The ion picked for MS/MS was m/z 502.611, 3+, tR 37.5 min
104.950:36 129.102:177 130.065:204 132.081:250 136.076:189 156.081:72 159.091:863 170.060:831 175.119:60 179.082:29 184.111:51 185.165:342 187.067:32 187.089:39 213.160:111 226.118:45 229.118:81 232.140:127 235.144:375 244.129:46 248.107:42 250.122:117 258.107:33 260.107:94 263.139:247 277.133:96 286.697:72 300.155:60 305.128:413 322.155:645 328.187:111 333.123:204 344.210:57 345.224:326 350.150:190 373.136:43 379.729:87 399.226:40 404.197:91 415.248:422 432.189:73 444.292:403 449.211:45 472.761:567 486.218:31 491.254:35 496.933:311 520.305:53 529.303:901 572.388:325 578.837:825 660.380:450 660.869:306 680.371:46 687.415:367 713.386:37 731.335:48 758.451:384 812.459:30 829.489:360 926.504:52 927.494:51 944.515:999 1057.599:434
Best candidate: WYVIDAADKVLGR 99%
PTMs: none; Monoisotopic mass: 1504.8038 Da; Intensity explained: 73%; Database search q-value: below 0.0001; Protein's organism: Akkermansia muciniphila; Precursor neutral mass: 1504.811 Da
Explained peaks:
- 136.076: immonium Y
- 159.091: immonium W
- 175.119: y1
- 185.165: int VI-CO
- 213.160: int VI
- 229.118: int ID
- 232.140: y2
- 235.144: int YV-CO
- 244.129: int DK
- 258.107: int DAA
- 263.139: int YV
- 286.697: y5²⁺
- 300.155: int IDA
- 322.155: a2
- 328.187: int VID
- 344.210: y6²⁺
- 345.224: y3
- 350.150: b2
- 373.136: int DAAD
- 379.729: y7²⁺
- 399.226: int VIDA
- 415.248: y8²⁺
- 444.292: y4
- 472.761: y9²⁺
- 496.933: prec-NH3³⁺
- 529.303: y10²⁺
- 572.388: y5
- 578.837: y11²⁺
- 687.415: y6
- 758.451: y7
- 812.459: y8-NH3
- 829.489: y8
- 926.504: y9-H2O
- 927.494: y9-NH3
- 944.515: y9
- 1057.599: y10

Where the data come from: Sample from Akkermansia muciniphila ATCC BAA-835. The sample: strain: MucT (ATCC BAA-835); material: cells; medium: basal medium; treatment: vehicle control; time: 21 h. The digestion used trypsin. Instrument and fragmentation method: Orbitrap Exploris 480, HCD.